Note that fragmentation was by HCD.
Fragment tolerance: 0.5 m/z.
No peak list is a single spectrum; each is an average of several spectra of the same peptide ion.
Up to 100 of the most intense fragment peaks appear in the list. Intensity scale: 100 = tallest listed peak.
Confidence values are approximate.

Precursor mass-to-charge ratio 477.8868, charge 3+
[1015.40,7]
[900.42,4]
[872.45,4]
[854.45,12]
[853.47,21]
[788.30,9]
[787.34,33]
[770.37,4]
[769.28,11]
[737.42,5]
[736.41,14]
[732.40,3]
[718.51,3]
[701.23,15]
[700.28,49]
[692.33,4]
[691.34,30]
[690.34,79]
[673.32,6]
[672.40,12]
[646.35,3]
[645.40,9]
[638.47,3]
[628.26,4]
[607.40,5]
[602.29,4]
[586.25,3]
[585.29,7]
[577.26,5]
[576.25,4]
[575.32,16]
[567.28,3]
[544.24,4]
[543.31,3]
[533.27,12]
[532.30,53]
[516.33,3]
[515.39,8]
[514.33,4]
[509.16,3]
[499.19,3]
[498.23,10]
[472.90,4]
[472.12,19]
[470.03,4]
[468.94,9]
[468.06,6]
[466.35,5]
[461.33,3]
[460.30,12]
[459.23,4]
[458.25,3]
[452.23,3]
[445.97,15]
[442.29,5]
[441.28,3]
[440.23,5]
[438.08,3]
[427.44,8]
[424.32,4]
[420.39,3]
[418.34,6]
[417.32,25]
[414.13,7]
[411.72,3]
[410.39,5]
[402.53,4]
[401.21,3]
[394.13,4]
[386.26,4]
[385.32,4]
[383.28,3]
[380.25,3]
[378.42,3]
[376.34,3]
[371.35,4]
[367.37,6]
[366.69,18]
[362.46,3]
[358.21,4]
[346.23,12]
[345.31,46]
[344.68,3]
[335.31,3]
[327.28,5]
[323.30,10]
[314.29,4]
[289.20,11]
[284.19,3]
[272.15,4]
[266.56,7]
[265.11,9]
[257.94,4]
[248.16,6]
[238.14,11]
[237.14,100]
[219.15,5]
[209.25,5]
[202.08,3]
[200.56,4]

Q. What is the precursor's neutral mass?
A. From (m/z − 1.00728) × 3 we get 1430.639 Da.

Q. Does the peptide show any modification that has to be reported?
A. Yes, the peptide bears cyclisation to pyroglutamate on Q1.

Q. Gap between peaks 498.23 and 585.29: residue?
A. Gap: 87.06 | Match: serine (S) | Residue mass: 87.03

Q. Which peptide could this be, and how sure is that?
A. {"Q(pyro)DRDSDSLDKNR": "confident"}

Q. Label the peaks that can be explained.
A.
  289.20 y2
  417.32 y3
  532.30 y4
  645.40 y5
  323.30 y5 2+
  732.40 y6
  366.69 y6 2+
  383.28 b3
  498.23 b4
  585.29 b5
  700.28 b6
  787.34 b7
  900.42 b8
  1015.40 b9
  514.33 y4-H2O
  567.28 b5-H2O
  769.28 b7-H2O
  472.12 precursor-H2O 3+
  418.34 y3 13C
  533.27 y4 13C
  586.25 b5 13C
  646.35 y5 13C
  701.23 b6 13C
  770.37 b7-H2O 13C
  788.30 b7 13C

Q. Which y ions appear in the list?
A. y2, y3, y4, y5 and y6.